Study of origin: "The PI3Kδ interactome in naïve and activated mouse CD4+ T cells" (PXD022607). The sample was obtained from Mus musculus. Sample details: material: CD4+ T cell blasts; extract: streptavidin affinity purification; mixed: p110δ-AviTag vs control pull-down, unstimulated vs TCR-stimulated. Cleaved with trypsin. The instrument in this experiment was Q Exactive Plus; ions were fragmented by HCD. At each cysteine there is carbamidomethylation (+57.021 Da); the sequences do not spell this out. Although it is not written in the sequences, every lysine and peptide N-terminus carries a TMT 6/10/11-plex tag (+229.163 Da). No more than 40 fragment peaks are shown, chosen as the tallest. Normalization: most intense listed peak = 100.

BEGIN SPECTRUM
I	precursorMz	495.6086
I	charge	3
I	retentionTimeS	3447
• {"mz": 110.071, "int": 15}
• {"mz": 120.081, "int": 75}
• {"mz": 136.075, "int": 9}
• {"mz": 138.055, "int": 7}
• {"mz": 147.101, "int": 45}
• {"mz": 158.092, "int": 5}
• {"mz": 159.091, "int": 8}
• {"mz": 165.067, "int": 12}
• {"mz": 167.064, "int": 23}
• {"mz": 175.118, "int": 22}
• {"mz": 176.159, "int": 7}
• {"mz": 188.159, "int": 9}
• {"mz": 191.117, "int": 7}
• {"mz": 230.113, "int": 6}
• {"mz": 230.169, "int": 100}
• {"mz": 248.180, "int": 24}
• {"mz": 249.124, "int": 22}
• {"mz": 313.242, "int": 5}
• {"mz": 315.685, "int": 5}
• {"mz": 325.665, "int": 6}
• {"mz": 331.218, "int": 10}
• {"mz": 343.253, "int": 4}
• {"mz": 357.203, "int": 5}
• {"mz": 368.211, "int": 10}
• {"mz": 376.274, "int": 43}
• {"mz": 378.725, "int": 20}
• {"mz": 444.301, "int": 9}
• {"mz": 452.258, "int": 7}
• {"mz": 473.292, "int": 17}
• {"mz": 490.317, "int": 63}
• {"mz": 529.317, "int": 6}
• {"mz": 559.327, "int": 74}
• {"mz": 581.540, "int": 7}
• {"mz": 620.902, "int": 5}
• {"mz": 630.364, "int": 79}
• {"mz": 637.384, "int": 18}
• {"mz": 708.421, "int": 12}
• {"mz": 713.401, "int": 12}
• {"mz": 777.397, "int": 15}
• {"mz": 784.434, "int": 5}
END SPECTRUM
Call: TLDAM(ox)AFNK
Confidence in the match: 99%
Competing matches: n/a
Mods: oxidation on M5 | Monoisotopic mass: 1483.8110 Da | Error: -4.8 ppm | Intensity explained: 64% | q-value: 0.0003 | Protein: Beta-hexosaminidase subunit beta (Hexb, P20060) | Protein positions: 201-209 | Neutral mass: 1483.804 Da
Annotated peaks:
y1 +K: 376.274
y2 +N: 490.317
y3 +F: 637.384
y4 +A: 708.421
b1 +T: 331.218
b2 +L: 444.301
b3 +D: 559.327
b4 +A: 630.364
b5 +M(ox): 777.397
y2-NH3: 473.292
b5-CH4SO: 713.401
b6-CH4SO: 784.434
imm F: 120.081
whole tag: 230.169